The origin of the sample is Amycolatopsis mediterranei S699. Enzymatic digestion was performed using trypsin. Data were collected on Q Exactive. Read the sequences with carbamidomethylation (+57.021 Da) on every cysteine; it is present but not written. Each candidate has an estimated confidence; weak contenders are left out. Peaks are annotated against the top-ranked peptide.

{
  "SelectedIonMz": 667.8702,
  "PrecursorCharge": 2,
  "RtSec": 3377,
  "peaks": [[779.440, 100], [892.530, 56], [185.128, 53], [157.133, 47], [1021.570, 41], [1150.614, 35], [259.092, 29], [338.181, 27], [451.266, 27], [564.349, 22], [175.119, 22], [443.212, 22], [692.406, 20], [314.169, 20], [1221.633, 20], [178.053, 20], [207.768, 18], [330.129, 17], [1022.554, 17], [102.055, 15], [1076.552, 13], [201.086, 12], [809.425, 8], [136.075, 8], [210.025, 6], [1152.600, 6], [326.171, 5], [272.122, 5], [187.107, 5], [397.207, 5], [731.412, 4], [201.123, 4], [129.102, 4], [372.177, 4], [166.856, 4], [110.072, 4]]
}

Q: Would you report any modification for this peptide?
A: No, there is none to report.

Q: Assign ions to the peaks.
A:
175.119 → y1 +R
338.181 → y2 +Y
451.266 → y3 +L
564.349 → y4 +L
692.406 → y5 +Q
779.440 → y6 +S
892.530 → y7 +I
1021.570 → y8 +E
1150.614 → y9 +E
1221.633 → y10 +A
185.128 → b2 +LA
314.169 → b3 +E
443.212 → b4 +E
157.133 → a2
201.086 → internal-AE
201.123 → internal-IS
259.092 → internal-EE
330.129 → internal-AEE
372.177 → internal-EEI
102.055 → imm. E
136.075 → imm. Y

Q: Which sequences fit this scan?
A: LAEEISQLLYR - very strong

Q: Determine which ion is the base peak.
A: mz=779.440; ion=y6; description=the last 6 residues (SQLLYR), charge 1+

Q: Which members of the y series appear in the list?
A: y1, y2, y3, y4, y5, y6, y7, y8, y9 and y10.

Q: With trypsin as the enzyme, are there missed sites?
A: Zero.